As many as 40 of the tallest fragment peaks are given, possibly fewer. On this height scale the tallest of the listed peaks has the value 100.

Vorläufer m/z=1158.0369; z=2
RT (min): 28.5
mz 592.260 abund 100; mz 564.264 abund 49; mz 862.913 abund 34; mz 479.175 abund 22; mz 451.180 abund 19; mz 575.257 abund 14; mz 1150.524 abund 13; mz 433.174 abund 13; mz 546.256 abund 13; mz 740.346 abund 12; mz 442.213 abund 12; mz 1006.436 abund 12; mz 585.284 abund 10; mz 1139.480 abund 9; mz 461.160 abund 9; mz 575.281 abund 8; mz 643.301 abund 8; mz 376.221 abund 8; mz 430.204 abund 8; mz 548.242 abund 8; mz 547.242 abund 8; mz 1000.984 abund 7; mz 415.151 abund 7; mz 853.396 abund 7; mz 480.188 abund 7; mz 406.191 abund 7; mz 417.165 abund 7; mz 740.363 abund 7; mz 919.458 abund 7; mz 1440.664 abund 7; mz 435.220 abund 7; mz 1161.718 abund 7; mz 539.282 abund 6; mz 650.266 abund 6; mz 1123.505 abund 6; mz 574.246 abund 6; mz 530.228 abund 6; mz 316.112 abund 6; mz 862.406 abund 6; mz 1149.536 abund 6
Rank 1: EGEYIPTSEGIGENVSNYTQK - 90%
PTMs: none | Theoretical neutral mass: 2314.0601 Da | Precursor error: -0.4 ppm | Intensity explained: 53% | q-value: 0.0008 | Protein: Seed biotin-containing protein SBP65 (LOC101504303, A0A1S2XET4) | Location: 447-467 | Species: Cicer arietinum
Matched peaks: [(316.112, "b3+"), (376.221, "y3+"), (451.180, "a4+"), (461.160, "b4-H2O+"), (479.175, "b4+"), (539.282, "y4+"), (564.264, "a5+"), (574.246, "b5-H2O+"), (585.284, "internal-PTSEGI"), (592.260, "b5+"), (740.363, "y6+"), (853.396, "y16-H2O++"), (862.406, "y16++"), (1006.436, "b9+"), (1149.536, "p-NH3++")]

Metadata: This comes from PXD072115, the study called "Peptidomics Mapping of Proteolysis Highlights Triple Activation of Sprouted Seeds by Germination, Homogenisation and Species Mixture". The study examines how germination, homogenisation of sprouts and co-incubation of homogenates from different species enhance proteolysis of seed proteins. Peptides released from chickpea, lentil, mung bean and broccoli were profiled in soaked seeds, sprouted seeds, and homogenised sprouts incubated alone or mixed with other species. Instrument = timsTOF Pro.